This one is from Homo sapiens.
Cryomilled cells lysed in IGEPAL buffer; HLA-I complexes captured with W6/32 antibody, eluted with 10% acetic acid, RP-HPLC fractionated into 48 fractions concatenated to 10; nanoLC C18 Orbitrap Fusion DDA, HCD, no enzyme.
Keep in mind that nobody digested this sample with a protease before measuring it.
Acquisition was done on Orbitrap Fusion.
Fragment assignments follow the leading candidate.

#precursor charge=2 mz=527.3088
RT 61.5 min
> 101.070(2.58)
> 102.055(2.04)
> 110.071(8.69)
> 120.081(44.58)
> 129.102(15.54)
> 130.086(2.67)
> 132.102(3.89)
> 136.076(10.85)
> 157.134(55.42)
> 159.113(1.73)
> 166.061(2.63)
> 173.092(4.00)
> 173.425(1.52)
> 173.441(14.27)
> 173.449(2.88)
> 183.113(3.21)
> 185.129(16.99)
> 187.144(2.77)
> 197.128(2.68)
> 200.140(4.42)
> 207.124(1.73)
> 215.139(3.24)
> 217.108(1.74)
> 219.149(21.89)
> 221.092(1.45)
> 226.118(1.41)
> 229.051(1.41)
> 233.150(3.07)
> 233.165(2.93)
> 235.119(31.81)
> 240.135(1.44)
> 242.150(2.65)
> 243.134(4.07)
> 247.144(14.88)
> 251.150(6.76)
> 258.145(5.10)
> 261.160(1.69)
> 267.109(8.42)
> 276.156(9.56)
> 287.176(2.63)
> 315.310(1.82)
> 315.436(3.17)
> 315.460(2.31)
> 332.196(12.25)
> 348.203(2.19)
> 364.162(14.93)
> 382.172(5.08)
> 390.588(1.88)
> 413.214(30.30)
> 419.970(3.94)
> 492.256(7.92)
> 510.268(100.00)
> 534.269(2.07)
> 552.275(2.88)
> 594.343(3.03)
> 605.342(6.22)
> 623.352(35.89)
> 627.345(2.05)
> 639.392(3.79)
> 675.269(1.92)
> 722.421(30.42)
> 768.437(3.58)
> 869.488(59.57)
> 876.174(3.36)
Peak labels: immonium E = 102.06 | immonium H = 110.07 | immonium F = 120.08 | y1-H2O = 129.10 | y1-NH3 = 130.09 | a2 = 157.13 | b2 = 185.13 | PH-CO internal = 207.12 | FV-CO internal = 219.15 | IF-CO internal = 233.17 | PH internal = 235.12 | FV internal = 247.14 | y2-H2O = 258.15 | IF internal = 261.16 | HE internal = 267.11 | y2 = 276.16 | b3 = 332.20 | LPH internal = 348.20 | PHE internal = 364.16 | y3 = 413.21 | y4-H2O = 492.26 | y4 = 510.27 | y5-H2O = 605.34 | y5 = 623.35 | y6 = 722.42 | y7 = 869.49
Best hit: AIFVLPHEK 99%
PTMs: none | Matched intensity: 81% | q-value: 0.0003 | Protein: Nischarin (NISCH, Q9Y2I1) | Residues: 983-991 | Organism: Homo sapiens